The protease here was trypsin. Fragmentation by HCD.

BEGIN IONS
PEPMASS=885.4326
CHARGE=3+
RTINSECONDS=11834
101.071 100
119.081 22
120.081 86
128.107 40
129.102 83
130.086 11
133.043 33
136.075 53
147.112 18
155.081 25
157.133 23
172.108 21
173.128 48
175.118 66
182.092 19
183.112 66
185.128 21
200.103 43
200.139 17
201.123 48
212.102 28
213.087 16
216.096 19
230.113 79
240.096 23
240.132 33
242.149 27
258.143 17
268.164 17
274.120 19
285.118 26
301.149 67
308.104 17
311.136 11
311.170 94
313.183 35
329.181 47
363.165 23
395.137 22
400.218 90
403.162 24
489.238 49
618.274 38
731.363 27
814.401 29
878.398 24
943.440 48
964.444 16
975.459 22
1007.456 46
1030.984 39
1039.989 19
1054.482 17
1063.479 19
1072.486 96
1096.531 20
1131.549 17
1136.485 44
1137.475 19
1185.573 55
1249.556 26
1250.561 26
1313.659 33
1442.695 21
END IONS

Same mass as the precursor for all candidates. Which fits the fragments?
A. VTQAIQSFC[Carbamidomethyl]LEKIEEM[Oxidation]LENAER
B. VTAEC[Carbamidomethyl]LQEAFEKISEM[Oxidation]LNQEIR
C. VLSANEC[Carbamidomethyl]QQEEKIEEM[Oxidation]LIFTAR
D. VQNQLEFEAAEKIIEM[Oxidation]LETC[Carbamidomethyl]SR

Candidate A. Matching b and y ions: 11 for A, 2 for B, 1 for C and 1 for D.

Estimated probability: 99%
Fragment matches: 101.07 (Imm-Q), 120.08 (Imm-F), 133.04 (Imm-C(cam)), 173.13 (a2), 175.12 (y1), 183.11 (b2-H2O), 201.12 (b2), 301.15 (int. TQA), 311.17 (b3-H2O), 313.18 (int. QAI), 329.18 (b3), 363.17 (int. QSF), 395.14 (int. SFC[Carbamidomethyl]), 400.22 (b4), 403.16 (int. C[Carbamidomethyl]LE), 489.24 (y4), 618.27 (y5), 731.36 (y6), 814.40 (y7-CH4SO), 878.40 (y7), 943.44 (y8-CH4SO), 1007.46 (y8), 1072.49 (y9-CH4SO), 1131.55 (b10-NH3), 1136.49 (y9), 1185.57 (y10-CH4SO), 1249.56 (y10), 1250.56 (y10 isotope), 1313.66 (y11-CH4SO)